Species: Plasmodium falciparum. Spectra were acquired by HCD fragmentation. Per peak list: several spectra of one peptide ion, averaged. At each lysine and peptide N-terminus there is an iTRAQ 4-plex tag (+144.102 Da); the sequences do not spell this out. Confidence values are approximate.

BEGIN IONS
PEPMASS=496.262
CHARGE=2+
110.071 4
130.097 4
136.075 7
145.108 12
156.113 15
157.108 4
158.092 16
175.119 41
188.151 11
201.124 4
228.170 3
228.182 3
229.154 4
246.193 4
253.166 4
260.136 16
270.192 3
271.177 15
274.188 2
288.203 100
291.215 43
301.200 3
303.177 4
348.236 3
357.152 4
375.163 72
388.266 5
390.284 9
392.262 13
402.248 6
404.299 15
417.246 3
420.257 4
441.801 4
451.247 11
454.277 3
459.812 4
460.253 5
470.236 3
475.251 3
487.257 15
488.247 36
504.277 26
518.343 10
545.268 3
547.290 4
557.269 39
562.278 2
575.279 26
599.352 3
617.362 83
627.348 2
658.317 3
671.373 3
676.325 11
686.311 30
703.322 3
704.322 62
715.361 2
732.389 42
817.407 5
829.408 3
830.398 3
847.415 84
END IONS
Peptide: DDLSELR
ID confidence: firm, 99%
Calculated mass: 990.5104 Da
Matched intensity: 69%
Residues the ladder does not order: none
What each peak is:
m/z 175.119: y1
m/z 288.203: y2
m/z 417.246: y3
m/z 504.277: y4
m/z 617.362: y5
m/z 732.389: y6
m/z 260.136: b1
m/z 375.163: b2
m/z 488.247: b3
m/z 575.279: b4
m/z 704.322: b5
m/z 817.407: b6
m/z 157.108: y1-18
m/z 158.092: y1-17
m/z 270.192: y2-18
m/z 271.177: y2-17
m/z 599.352: y5-18
m/z 715.361: y6-17
m/z 357.152: b2-18
m/z 470.236: b3-18
m/z 557.269: b4-18
m/z 686.311: b5-18
m/z 460.253: a3
m/z 547.290: a4
m/z 676.325: a5
m/z 487.257: parent-18^2
m/z 201.124: int(LS)
m/z 145.108: intact tag